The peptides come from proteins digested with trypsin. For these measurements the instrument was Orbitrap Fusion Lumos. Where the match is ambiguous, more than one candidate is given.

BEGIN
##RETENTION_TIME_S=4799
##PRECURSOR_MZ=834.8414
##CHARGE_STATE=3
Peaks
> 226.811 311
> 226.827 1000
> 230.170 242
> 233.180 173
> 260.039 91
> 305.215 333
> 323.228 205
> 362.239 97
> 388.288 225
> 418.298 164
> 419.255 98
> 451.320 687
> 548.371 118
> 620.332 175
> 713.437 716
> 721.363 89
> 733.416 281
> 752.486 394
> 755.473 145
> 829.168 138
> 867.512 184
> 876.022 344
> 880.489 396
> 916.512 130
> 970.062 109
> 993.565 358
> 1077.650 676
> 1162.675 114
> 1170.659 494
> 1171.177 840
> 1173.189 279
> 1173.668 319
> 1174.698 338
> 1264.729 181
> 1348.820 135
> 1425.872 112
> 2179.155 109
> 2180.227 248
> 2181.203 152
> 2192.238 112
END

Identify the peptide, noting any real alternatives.
(+304.21)-NNSLFIK(+304.21)PLDSTLK(+304.21)
Estimated confidence: 99%

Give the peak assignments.
305.215 [tag ion] | 419.255 [b1] | 451.320 [y1] | 620.332 [b3] | 713.437 [b7++] | 733.416 [b4] | 752.486 [y4] | 755.473 [y8++] | 829.168 [prec-NH3+++] | 867.512 [y5] | 876.022 [b10++] | 880.489 [b5] | 970.062 [b12++] | 993.565 [b6] | 1077.650 [y7] | 1425.872 [b7]

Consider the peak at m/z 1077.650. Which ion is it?
The signal at m/z 1077.650 corresponds to y7, namely the last 7 residues (PLDSTLK), charge 1+.

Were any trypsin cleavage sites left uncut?
The peptide contains none.

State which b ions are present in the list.
b1, b3, b4, b5, b6, b7, b10 and b12.

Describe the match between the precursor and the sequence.
Expected m/z 834.8419; deviation -0.6 ppm.